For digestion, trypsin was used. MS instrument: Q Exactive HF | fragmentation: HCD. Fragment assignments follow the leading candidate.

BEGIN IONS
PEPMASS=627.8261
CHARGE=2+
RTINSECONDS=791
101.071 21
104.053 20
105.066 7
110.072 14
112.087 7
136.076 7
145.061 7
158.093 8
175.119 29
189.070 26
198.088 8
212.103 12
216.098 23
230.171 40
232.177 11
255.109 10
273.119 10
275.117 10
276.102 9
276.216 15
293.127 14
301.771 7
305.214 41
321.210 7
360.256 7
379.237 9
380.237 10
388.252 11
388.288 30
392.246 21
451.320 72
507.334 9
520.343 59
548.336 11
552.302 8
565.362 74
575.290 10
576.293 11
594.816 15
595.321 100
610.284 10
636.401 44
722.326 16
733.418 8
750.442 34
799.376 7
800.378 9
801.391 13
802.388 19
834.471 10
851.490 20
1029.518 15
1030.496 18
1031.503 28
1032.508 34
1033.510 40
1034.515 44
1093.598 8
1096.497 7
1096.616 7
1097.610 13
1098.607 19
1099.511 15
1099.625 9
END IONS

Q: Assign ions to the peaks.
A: y_2 = 565.362; y_1 = 451.320; y_3 = 636.401; whole tag = 305.214; y_4 = 750.442; b_2 = 189.070; imm(Q) = 101.071; y_5 = 851.490; imm(M) = 104.053; y_2-NH3 = 548.336; int. GSQ-H2O = 255.109; y_5-NH3 = 834.471; int. GSQ = 273.119; b_3 = 276.102; y_4-NH3 = 733.418

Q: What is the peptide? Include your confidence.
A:
1. MGSQTNANK[TMTpro] [99%]